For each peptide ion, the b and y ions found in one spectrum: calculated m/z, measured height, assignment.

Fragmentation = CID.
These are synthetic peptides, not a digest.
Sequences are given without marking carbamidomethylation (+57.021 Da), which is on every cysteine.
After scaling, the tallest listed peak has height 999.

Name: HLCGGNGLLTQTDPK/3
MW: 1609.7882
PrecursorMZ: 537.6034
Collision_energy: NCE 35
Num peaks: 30
234.605 21 b4++
244.166 708 y2
251.150 187 b2
294.653 42 y5++
345.177 146 y6++
348.648 208 b7++
359.193 312 y3
401.719 458 y7++
405.190 791 b8++
458.261 125 y8++
460.240 312 y4
461.732 791 b9++
468.202 42 b4
486.772 42 y9++
512.256 728 b10++
576.285 250 b11++
588.299 250 y5
600.815 62 y12++
626.809 500 b12++
639.267 146 b6
680.830 62 y13++
684.322 375 b13++
689.346 999 y6
696.288 520 b7
732.849 208 b14++
737.372 42 y14++
802.430 853 y7
809.372 479 b8
915.515 42 y8
922.456 125 b9

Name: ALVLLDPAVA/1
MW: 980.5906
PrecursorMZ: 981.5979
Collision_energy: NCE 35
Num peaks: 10
357.213 40 y4
397.281 20 b4
472.240 20 y5
510.365 40 b5
585.324 10 y6
625.392 140 b6
698.408 20 y7
793.482 100 b8
797.477 10 y8
892.550 999 b9

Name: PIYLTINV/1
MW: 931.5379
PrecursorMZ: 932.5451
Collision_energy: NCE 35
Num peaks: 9
345.213 22 y3
374.207 456 b3
446.261 33 y4
487.292 217 b4
559.345 98 y5
588.339 662 b5
701.423 999 b6
722.408 54 y6
815.466 749 b7